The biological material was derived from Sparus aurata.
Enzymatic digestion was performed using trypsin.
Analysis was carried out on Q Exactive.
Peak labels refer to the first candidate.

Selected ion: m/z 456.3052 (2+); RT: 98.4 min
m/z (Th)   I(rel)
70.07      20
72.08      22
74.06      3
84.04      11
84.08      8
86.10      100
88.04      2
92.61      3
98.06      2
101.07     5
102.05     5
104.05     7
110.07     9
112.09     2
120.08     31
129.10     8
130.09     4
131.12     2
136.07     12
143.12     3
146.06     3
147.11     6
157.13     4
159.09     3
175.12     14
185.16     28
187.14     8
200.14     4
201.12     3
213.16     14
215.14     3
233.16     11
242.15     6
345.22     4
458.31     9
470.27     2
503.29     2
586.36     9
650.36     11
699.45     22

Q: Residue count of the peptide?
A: The peptide has 8 residues.

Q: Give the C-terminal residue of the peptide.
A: That is arginine (R).

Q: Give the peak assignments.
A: immonium V (72.08); immonium Q-NH3 (84.04); immonium L/I (86.10); immonium Q (101.07); immonium R-NH3 (112.09); y1 (175.12); a2 (185.16); b2 (213.16); LQ internal (242.15); y3 (345.22); y4 (458.31); y5 (586.36); y6 (699.45)

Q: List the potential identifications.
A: LVLQLGLR, very high, 99%

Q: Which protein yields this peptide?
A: non-specific serine/threonine protein kinase (VRK1, A0A671XG79), residues 153 to 160.